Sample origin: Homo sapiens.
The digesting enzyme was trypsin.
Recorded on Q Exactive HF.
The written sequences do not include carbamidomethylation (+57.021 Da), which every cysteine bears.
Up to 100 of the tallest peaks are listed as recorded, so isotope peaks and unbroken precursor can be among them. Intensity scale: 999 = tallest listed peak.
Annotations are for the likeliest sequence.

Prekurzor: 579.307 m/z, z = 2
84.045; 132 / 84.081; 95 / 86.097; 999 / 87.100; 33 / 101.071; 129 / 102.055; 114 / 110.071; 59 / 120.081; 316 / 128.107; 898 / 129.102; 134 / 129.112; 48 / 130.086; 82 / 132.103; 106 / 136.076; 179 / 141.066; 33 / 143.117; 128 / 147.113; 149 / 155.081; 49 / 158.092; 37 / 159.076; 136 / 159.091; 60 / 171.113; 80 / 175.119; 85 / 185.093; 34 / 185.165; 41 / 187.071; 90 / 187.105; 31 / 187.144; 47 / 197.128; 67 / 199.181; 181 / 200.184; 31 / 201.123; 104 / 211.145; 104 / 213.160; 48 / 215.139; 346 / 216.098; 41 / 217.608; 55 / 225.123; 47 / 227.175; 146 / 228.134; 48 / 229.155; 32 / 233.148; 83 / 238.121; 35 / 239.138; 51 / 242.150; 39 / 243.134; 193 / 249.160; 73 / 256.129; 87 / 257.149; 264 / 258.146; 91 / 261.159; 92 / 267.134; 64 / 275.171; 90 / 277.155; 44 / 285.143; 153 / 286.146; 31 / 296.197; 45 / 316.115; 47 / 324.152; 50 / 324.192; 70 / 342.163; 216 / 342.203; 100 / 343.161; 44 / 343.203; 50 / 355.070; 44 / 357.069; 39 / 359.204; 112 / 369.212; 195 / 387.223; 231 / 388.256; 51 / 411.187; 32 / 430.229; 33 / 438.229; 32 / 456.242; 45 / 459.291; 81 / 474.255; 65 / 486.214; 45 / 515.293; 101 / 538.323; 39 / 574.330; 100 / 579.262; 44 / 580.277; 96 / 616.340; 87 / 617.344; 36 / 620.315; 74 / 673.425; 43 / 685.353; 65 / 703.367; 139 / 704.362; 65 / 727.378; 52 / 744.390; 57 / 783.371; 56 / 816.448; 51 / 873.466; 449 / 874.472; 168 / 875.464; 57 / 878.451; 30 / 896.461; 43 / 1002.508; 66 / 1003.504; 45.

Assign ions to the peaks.
y1	147.113
y2	275.171
y3	388.256
y4	459.291
y6	703.367
y7	816.448
y8	873.466
y9	1002.508
b2	285.143
b3	342.163
y1-H2O	129.102
y1-NH3	130.086
y2-NH3	258.146
y6-H2O	685.353
b2-H2O	267.134
b3-H2O	324.152
a1	128.107
a2	257.149
int EDA	316.115
immonium E-H2O	84.045
immonium K-NH3	84.081
immonium L/I	86.097
immonium Q	101.071
immonium E	102.055
immonium L/I iso1	87.100
a1 iso1	129.112
b2 iso1	286.146
y8 iso1	874.472
y9 iso1	1003.504

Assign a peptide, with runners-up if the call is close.
  (ac)-LEGLEDALQK: strong

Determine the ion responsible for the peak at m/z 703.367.
mz=703.367; ion=y6; description=the last 6 residues (EDALQK), charge 1+

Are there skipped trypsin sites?
None.

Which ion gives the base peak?
That peak, m/z 86.097, is immonium L/I: the immonium ion of leucine or isoleucine.

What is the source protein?
Keratin, type II cytoskeletal 6A (KRT6A, P02538), residues 427 to 436; it is shared, with other genes numbering 2.